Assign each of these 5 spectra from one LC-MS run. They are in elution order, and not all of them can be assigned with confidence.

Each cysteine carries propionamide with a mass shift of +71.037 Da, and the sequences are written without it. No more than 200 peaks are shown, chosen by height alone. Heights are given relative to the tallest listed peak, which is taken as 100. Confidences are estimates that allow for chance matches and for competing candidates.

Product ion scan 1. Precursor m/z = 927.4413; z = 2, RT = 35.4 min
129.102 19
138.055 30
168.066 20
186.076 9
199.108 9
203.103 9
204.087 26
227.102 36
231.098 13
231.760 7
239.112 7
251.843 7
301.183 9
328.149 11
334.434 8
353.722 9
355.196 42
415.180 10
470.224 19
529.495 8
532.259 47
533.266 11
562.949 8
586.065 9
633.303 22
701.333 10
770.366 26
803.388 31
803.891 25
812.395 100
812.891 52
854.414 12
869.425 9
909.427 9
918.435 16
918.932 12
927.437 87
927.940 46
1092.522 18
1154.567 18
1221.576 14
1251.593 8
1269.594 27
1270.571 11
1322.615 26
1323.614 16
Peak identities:
  812.395 y15 2+
  927.437 parent 2+
  812.891 y15 2+ isotope
  532.259 y5
  927.940 parent 2+ isotope
  355.196 PEK internal
  227.102 EP internal
  803.388 y15-H2O 2+
  1269.594 y12
  1322.615 b12
  770.366 y7
  803.891 y15-H2O 2+ isotope
  633.303 y6
  470.224 PEKN(+0.98) internal
  1154.567 y11
  1323.614 b12 isotope
  918.435 parent-H2O 2+
  1221.576 b11
  231.098 b2
  918.932 parent-H2O 2+ isotope
  328.149 b3
  533.266 y5 isotope
  415.180 PETS internal
  701.333 b13-H2O 2+
  203.103 a2
  869.425 y8
  199.108 TP internal
  1251.593 y12-H2O
  239.112 HT internal
Best hit: TEPEKN(+0.98)GEVVHTPETSV
Assignment confidence: 0.98
Theoretical neutral mass: 1852.8691 Da; Taxon: Bos taurus; Order taken from the database: T1-E2, E4-K5, G7-V9, P13-V17

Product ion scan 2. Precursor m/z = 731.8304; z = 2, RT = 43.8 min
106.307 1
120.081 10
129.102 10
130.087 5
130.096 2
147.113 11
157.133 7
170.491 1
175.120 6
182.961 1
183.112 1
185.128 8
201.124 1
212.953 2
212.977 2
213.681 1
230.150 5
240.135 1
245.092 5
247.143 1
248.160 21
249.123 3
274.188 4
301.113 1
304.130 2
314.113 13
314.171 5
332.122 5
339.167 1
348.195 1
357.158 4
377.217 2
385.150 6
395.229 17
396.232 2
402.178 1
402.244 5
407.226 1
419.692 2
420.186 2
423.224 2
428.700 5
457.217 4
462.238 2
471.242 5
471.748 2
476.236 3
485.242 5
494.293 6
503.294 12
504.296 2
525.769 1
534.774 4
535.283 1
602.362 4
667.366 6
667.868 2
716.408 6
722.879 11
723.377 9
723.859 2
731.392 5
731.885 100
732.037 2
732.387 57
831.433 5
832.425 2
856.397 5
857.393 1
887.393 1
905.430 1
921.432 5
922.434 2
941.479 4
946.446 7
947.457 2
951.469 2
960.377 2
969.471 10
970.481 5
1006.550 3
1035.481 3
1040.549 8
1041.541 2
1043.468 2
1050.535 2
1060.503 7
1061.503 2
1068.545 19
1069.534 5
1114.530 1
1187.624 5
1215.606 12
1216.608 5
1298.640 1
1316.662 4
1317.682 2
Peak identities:
  314.113 b3-H2O
  503.294 y4
  120.081 immonium F
  946.446 y8
  1060.503 y9
  385.150 b4-H2O
  175.120 y1
  716.408 y6
  332.122 b3
  831.433 y7
  402.244 y3
  245.092 b2
  274.188 y2
  602.362 y5
  1061.503 y9 isotope
  304.130 a3
  1043.468 y9-NH3
  504.296 y4 isotope
  960.377 b9
  947.457 y8 isotope
  301.113 AND internal
Best hit: FN(-17.03)SANDDNVTQVR
Assignment confidence: 0.75

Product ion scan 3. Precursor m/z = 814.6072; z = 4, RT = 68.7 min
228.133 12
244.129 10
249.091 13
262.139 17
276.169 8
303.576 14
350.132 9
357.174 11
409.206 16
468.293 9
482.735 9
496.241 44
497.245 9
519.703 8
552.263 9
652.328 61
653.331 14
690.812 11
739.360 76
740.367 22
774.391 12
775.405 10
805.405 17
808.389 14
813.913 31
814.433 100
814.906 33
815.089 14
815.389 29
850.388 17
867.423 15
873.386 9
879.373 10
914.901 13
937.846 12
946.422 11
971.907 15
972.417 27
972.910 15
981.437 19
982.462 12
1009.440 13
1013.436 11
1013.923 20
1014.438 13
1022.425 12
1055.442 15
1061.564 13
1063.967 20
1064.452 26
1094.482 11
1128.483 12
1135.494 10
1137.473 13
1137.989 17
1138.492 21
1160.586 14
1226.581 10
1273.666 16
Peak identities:
  739.360 y7
  652.328 y6
  496.241 y4
  972.417 b16 2+
  1064.452 b18-H2O 2+
  740.367 y7 isotope
  1138.492 b19 2+ isotope
  1013.923 b17-H2O 2+
  262.139 y2
  1137.989 b19 2+
  850.388 y8-NH3
  409.206 y3
  867.423 y8
  653.331 y6 isotope
  1014.438 b17-NH3 2+
  914.901 b15 2+
  249.091 b2
  946.422 y24 3+
  879.373 b14 2+
  244.129 y2-H2O
  350.132 SFD internal
  497.245 y4 isotope
  873.386 b7
Best hit: M(+15.99)TVAHMWFDN(+0.98)QIHEADTTENQSGVSFDK
Assignment confidence: 0.30
Other contenders: MTVAHM(+15.99)WFDN(+0.98)QIHEADTTENQSGVSFDK, probability 0.15; M(+15.99)TVAHMWFDNQIHEADTTEN(+0.98)QSGVSFDK, probability 0.15; M(+15.99)TVAHMWFDNQ(+0.98)IHEADTTENQSGVSFDK, probability 0.10
The doubt is over which residue is modified.

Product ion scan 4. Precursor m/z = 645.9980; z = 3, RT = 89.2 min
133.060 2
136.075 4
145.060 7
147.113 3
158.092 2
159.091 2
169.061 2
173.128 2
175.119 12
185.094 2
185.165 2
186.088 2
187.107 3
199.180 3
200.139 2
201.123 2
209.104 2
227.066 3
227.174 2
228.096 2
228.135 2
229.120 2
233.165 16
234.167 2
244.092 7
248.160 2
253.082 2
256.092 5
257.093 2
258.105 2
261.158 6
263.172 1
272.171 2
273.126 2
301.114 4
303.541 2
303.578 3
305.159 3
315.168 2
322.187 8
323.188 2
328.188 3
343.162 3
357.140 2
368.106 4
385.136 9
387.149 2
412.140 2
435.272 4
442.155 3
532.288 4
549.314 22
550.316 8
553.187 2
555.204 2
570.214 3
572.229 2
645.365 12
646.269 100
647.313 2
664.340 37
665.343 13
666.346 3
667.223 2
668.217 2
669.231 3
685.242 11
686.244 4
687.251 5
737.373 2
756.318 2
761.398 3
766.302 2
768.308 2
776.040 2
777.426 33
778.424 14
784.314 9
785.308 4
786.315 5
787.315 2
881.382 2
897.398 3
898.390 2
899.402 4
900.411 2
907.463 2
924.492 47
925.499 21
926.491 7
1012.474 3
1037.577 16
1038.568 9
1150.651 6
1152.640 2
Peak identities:
  924.492 y7
  664.340 y5
  777.426 y6
  549.314 y4
  925.499 y7 isotope
  1037.577 y8
  233.165 LF-CO internal
  778.424 y6 isotope
  665.343 y5 isotope
  175.119 y1
  322.187 y2
  550.316 y4 isotope
  244.092 b2
  1150.651 y9
  261.158 LF internal
  687.251 b6
  786.315 b7
  899.402 b8
  435.272 y3
  301.114 GQD internal
  532.288 y4-NH3
  199.180 LL-CO internal
  328.188 DVL internal
  343.162 QDV internal
  305.159 y2-NH3
  227.066 b2-NH3
  666.346 y5 2nd isotope
  787.315 b7 isotope
  323.188 y2 isotope
  572.229 b5
  234.167 LF-CO internal isotope
  186.088 GQ internal
  555.204 b5-NH3
  907.463 y7-NH3
  387.149 b3
  200.139 NI-CO internal
  201.123 ID-CO internal
  900.411 b8 isotope
  768.308 b7-H2O
  228.135 NI internal
  227.174 LL internal
  158.092 y1-NH3
  229.120 ID internal
Best hit: DQE(+14.02)GQDVLLFIDNIFR
Assignment confidence: 0.90
Theoretical neutral mass: 1934.9738 Da; Order taken from the database: D1-Q2, G4-Q5

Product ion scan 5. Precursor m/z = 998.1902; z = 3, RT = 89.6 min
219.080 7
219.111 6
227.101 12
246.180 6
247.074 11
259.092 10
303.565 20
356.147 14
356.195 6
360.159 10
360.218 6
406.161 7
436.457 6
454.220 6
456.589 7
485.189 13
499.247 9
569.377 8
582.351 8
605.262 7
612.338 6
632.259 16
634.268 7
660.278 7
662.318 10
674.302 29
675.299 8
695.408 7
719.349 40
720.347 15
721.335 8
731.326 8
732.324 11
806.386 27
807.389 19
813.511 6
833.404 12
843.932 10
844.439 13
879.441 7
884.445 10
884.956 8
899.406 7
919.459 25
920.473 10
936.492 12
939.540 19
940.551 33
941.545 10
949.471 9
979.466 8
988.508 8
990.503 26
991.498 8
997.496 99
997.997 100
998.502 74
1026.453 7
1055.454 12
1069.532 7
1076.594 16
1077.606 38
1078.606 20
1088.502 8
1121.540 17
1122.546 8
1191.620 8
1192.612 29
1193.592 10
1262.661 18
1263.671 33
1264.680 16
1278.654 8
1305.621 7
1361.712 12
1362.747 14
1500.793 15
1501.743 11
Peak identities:
  719.349 y6
  1077.606 b10-H2O
  806.386 y7
  990.503 y9
  919.459 y8
  1078.606 b10-H2O isotope
  807.389 y7 isotope
  1121.540 y10
  720.347 y6 isotope
  1500.793 b13
  844.439 b14 2+ isotope
  662.318 y5
  843.932 b14 2+
  884.445 y15 2+
  499.247 b5
  1122.546 y10 isotope
  991.498 y9 isotope
  1069.532 y18 2+
  406.161 EEF internal
  360.218 y3
  612.338 b6
  246.180 y2
Best hit: GVQDVLEILKEEFWLAMALSGCQNVK isolated at M+1
Assignment confidence: 0.90
Theoretical neutral mass: 2990.5246 Da; Taxon: Bos taurus; Order taken from the database: G1-V5, E7-I8, L9-E11, E12-F13, L15-A16, C22-Q23, V25-K26

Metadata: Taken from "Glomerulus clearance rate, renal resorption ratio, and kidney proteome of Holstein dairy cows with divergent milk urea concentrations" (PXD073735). The sample was sourced from Bos taurus. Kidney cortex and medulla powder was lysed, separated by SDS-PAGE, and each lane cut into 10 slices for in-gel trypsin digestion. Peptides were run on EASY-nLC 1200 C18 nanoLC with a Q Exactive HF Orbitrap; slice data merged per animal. Proteins were proteolysed with trypsin. Acquisition was done on Q Exactive HF.